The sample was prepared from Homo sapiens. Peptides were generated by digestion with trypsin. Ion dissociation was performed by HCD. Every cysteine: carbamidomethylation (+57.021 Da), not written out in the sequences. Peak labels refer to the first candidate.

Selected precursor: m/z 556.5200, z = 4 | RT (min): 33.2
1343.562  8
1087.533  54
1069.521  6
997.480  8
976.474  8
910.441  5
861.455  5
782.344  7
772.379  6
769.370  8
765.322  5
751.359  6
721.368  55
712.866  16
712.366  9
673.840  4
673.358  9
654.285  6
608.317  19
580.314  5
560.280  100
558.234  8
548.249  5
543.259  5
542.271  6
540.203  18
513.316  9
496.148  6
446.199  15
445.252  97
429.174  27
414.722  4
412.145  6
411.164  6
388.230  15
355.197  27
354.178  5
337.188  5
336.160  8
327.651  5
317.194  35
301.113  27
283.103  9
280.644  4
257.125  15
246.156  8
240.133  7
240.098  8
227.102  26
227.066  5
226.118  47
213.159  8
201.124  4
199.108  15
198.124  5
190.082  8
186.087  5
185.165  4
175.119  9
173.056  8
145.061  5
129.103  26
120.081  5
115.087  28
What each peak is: y_1 +R = 175.12, y_2 +A = 246.16, y_3 +A = 317.19, y_4 +A = 388.23, y_5 +G = 445.25, y_6 +D = 560.28, y_6++ = 280.64, y_7 +L = 673.36, y_7++ = 337.19, y_11 = 1087.53, y_12++ +K = 608.32, y_14++ +PE = 721.37, b_2 +DG = 173.06, b_3 +Q = 301.11, b_4 +Q = 429.17, b_6 +QP = 654.29, b_7 +Q = 782.34, y_6-H2O = 542.27, y_11-H2O = 1069.52, y_14-H2O++ = 712.37, b_3-H2O = 283.10, b_4-H2O = 411.16, b_4-NH3 = 412.15, b_5-NH3 = 540.20, b_7-NH3 = 765.32, a_2 = 145.06, internal GQ = 186.09, internal QP-CO = 198.12, internal PE-CO = 199.11, internal QP = 226.12, internal PE = 227.10, internal QQ = 257.13, internal QQP = 354.18, internal PEK = 355.20
Plausible peptides:
  DGQQQPQPEKPESTLDGAAAR [almost certain]
Mods: none | Elemental formula: C91H147N29O36 | Calculated monoisotopic mass: 2222.0564 Da | Explained intensity: 74% | Bond coverage: 14 of 20 | Measured neutral mass: 2222.051 Da